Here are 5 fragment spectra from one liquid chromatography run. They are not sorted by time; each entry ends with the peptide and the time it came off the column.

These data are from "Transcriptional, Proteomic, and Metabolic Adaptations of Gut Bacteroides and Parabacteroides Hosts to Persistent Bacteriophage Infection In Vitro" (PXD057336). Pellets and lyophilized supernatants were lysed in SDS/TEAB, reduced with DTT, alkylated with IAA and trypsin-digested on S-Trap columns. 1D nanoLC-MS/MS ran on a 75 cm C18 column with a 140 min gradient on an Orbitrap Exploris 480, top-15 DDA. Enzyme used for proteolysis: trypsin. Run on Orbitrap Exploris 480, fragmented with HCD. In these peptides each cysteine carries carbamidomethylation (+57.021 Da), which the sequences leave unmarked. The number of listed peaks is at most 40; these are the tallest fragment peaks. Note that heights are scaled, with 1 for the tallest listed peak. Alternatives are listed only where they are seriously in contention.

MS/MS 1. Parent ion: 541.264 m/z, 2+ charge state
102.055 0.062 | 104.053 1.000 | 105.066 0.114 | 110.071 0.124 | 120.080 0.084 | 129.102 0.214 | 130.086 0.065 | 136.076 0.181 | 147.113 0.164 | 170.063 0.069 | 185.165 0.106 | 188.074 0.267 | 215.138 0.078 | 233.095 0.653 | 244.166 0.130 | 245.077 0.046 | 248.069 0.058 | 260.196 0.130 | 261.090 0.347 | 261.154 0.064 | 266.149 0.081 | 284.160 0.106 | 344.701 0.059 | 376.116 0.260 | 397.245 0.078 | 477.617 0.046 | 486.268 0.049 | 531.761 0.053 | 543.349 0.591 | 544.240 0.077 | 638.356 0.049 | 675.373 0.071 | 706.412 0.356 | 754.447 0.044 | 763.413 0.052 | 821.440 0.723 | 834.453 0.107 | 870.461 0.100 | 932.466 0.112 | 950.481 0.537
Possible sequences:
#1 MEDYPSVLK [secure, 99%]
Interpreted peaks: 102.055 [E immonium] | 104.053 [M immonium] | 129.102 [y1-H2O] | 130.086 [y1-NH3] | 136.076 [Y immonium] | 147.113 [y1] | 215.138 [y4-NH3²⁺] | 233.095 [a2] | 245.077 [int ED] | 260.196 [y2] | 261.090 [b2] | 266.149 [int PSV-H2O] | 284.160 [int PSV] | 344.701 [y6-H2O²⁺] | 376.116 [b3] | 397.245 [int PSVL] | 543.349 [y5] | 706.412 [y6] | 821.440 [y7] | 932.466 [y8-H2O] | 950.481 [y8]
Elution time: 59.1 minutes

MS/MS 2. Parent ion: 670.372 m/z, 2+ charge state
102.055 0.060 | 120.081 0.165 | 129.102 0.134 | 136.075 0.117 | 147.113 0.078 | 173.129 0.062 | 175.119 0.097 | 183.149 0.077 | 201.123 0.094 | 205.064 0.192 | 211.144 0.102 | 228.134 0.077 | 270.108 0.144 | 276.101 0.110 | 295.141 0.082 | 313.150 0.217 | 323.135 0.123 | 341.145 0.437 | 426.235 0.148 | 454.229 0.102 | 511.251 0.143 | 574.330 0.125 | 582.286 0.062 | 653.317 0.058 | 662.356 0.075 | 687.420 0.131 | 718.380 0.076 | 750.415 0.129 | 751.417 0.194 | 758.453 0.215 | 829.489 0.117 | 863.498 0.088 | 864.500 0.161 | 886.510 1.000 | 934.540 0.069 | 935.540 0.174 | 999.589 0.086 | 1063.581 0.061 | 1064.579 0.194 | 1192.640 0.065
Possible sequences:
#1 (-17.03)-QGTAIGAAINLATR [secure, 99%]
Interpreted peaks: 175.119 [y1] | 228.134 [int IN] | 270.108 [b3] | 313.150 [a4] | 323.135 [b4-H2O] | 341.145 [b4] | 426.235 [a5] | 454.229 [b5] | 511.251 [b6] | 574.330 [y5] | 582.286 [b7] | 687.420 [y6] | 758.453 [y7] | 829.489 [y8] | 886.510 [y9] | 999.589 [y10] | 1064.579 [b12]
Probable co-eluting peptide: M(+15.99)GAEAIYDLLAR (2+), giving 205.064 [b2] | 276.101 [b3] | 750.415 [y6] | 863.498 [y7] | 934.540 [y8] | 1063.581 [y9]
Elution time: 98.0 minutes

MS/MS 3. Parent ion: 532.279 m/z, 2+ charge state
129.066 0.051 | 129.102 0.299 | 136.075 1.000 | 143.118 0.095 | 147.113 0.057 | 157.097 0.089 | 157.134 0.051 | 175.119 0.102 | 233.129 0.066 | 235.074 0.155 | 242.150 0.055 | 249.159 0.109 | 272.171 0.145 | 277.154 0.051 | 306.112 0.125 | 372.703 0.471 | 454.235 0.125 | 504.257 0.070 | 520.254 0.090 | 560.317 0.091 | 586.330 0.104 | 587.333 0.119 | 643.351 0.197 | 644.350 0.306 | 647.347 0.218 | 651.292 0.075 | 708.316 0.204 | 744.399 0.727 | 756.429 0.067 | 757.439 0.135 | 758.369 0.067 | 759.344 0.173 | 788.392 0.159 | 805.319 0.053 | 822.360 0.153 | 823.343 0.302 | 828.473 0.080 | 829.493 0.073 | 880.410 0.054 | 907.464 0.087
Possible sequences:
#1 GVYPSSLANR [secure, 99%]
Interpreted peaks: 129.102 [a2] | 136.075 [Y immonium] | 157.097 [b2] | 175.119 [y1] | 372.703 [y7²⁺] | 454.235 [y8²⁺] | 560.317 [y5] | 647.347 [y6] | 744.399 [y7] | 907.464 [y8]
Probable co-eluting peptide: AGLNGMTM(+15.99)PR (2+), giving 129.066 [b2] | 242.150 [b3] | 272.171 [y2] | 520.254 [y4] | 651.292 [y5] | 708.316 [y6] | 822.360 [y7]
Elution time: 48.5 minutes

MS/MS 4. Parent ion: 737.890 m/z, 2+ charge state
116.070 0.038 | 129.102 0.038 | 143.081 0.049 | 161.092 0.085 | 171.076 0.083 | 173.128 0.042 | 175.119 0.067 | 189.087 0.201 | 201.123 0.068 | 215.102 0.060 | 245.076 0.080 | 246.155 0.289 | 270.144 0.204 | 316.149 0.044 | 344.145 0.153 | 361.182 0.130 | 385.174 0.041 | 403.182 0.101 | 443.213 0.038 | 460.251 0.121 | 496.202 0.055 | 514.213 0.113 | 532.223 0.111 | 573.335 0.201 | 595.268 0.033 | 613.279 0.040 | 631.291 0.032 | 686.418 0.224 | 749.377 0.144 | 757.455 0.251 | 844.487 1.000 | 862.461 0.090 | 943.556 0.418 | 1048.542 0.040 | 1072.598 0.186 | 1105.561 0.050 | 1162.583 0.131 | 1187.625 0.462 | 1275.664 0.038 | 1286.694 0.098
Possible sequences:
#1 STVDEVSALLVDAR [secure, 99%]
Interpreted peaks: 161.092 [a2] | 171.076 [b2-H2O] | 175.119 [y1] | 189.087 [b2] | 215.102 [int VD] | 245.076 [int DE] | 246.155 [y2] | 270.144 [b3-H2O] | 316.149 [int TVD] | 344.145 [int VDE] | 361.182 [y3] | 385.174 [b4-H2O] | 403.182 [b4] | 443.213 [int VDEV] | 460.251 [y4] | 514.213 [b5-H2O] | 532.223 [b5] | 573.335 [y5] | 613.279 [b6-H2O] | 631.291 [b6] | 686.418 [y6] | 757.455 [y7] | 844.487 [y8] | 943.556 [y9] | 1072.598 [y10] | 1187.625 [y11] | 1286.694 [y12]
Probable co-eluting peptide: VTIGGWIGESTTVR (2+), giving 201.123 [b2] | 749.377 [y7] | 862.461 [y8] | 1048.542 [y9] | 1105.561 [y10] | 1162.583 [y11] | 1275.664 [y12]
Elution time: 91.4 minutes

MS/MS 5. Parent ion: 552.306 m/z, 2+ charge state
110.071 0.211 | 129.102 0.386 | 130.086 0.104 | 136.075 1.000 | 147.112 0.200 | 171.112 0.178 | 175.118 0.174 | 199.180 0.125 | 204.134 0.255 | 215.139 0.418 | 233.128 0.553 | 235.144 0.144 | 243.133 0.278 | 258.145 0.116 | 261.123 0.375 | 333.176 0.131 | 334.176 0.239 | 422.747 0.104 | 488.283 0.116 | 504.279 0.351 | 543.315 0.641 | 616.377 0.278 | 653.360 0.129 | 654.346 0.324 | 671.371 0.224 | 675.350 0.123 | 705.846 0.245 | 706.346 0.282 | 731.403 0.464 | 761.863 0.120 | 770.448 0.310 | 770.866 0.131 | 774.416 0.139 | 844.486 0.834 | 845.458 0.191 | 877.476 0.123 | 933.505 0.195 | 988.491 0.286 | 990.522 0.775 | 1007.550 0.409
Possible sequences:
#1 IGYVQPIGEK [secure, 99%]
Interpreted peaks: 129.102 [y1-H2O] | 130.086 [y1-NH3] | 136.075 [Y immonium] | 147.112 [y1] | 171.112 [b2] | 258.145 [y2-H2O] | 333.176 [y3] | 334.176 [b3] | 543.315 [y5] | 653.360 [y6-H2O] | 654.346 [y6-NH3] | 671.371 [y6] | 770.448 [y7] | 933.505 [y8] | 990.522 [y9]
Elution time: 53.2 minutes